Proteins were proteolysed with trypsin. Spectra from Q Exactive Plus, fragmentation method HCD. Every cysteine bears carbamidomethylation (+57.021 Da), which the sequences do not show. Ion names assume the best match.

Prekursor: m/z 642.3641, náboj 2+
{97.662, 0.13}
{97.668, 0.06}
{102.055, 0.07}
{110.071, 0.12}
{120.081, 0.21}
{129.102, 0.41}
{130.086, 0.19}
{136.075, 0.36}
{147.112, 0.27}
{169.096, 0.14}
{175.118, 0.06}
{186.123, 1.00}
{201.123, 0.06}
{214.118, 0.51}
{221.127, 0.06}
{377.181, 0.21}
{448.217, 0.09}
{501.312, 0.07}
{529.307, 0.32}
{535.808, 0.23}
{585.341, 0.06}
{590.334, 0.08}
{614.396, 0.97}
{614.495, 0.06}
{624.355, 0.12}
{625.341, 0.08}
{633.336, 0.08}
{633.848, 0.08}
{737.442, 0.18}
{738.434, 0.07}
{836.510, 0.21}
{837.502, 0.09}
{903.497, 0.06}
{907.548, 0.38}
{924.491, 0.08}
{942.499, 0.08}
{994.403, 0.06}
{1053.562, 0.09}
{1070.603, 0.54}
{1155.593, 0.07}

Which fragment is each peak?
147.112	y1
624.355	y5
737.442	y6
836.510	y7
907.548	y8
1070.603	y9
535.808	y9^2+
585.341	y10^2+
214.118	b2
377.181	b3
448.217	b4
903.497	b8
129.102	y1-H2O
130.086	y1-NH3
186.123	a2
633.848	p-NH3^2+
110.071	Imm-H
136.075	Imm-Y

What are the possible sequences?
1) NVYAVIRSPHK (confidence 0.99)